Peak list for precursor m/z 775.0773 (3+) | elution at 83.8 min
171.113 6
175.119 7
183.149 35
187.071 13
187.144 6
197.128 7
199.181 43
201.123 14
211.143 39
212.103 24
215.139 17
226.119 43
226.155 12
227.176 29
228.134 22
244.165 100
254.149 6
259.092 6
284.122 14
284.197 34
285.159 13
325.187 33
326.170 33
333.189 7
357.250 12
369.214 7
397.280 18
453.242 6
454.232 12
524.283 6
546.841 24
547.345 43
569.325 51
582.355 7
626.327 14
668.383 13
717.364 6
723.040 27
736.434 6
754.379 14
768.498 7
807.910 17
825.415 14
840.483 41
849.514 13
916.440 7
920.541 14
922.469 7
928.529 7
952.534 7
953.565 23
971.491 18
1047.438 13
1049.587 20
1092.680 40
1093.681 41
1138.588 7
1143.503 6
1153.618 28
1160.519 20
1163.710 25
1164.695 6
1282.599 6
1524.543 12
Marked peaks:
244.165  y2 +PK
569.325  y5 +PID
840.483  y8 +GTL
953.565  y9 +L
1163.710  y11 +PL
582.355  y11 2+
1047.438  b11
1160.519  b12 +I
226.155  y2-H2O
1143.503  b12-NH3
284.197  int(LLG)
325.187  int(NIP)
326.170  int(PID)
369.214  int(GTLP)
First choice: GGGESLAEMTNIPLLGTLPIDPK, 90%
PTMs: none | Mass error: -1.7 ppm | Cleavages seen: 6 of 22 | Precursor neutral mass: 2322.210 Da

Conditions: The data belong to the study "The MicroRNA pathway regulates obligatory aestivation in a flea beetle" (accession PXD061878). The sample is from Psylliodes chrysocephalus. Conditions of this sample: material: whole body, adult females (pool of 4). Protease: trypsin. Setup: Q Exactive, HCD.